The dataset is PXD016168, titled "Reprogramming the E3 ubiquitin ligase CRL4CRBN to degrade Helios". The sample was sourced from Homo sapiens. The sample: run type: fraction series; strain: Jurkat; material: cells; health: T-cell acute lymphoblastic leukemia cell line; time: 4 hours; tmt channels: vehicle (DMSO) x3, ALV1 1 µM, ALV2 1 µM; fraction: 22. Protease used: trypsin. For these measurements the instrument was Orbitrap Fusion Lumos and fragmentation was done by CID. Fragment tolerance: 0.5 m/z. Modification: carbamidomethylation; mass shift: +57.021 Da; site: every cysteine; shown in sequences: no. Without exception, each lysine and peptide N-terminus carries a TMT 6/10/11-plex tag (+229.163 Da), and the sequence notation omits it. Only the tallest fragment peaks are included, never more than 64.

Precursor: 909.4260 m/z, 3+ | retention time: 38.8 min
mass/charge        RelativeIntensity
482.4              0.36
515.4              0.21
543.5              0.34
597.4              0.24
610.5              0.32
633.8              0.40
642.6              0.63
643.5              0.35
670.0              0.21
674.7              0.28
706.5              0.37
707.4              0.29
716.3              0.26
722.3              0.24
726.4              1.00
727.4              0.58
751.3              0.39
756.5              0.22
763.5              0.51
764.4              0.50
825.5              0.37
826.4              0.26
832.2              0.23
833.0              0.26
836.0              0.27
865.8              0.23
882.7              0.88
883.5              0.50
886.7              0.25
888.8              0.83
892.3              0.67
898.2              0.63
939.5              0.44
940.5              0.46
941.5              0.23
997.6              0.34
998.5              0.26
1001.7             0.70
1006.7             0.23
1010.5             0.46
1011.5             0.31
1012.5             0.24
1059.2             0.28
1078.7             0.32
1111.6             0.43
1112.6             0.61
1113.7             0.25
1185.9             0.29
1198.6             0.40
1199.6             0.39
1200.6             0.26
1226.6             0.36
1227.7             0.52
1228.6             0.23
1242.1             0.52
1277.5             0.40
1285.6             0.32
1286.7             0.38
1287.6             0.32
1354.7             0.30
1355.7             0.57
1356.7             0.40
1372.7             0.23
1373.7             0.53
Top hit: QANYGFSNDGASSSTANVEDVHAR 0.99
Chemical formula: C110[13C]4H173N34[15N]O43
Calculated monoisotopic mass: 2725.2531 Da
Precursor mass error: +1.1 ppm
Intensity explained: 35%
Backbone bonds with an ion: 15 of 23
Protein match: 17S U2 SnRNP complex component HTATSF1 (HTATSF1, O43719)
Taxon: Homo sapiens
Peak assignments: 726.4 (y6) | 727.4 (y6 M+1) | 763.5 (b5) | 1010.5 (y9) | 939.5 (y8) | 1111.6 (y10 or b8) | 1198.6 (y11) | 751.3 (y15²⁺) | 825.5 (y7) | 706.5 (b4) | 1226.6 (b9) | 482.4 (y4) | 997.6 (b7) | 543.5 (b3) | 1285.6 (y12) | 1011.5 (y9 M+1) | 1354.7 (b11) | 998.5 (b7 M+1) | 722.3 (y14²⁺) | 597.4 (y5) | 865.8 (y17²⁺) | 1372.7 (y13) | 515.4 (a3)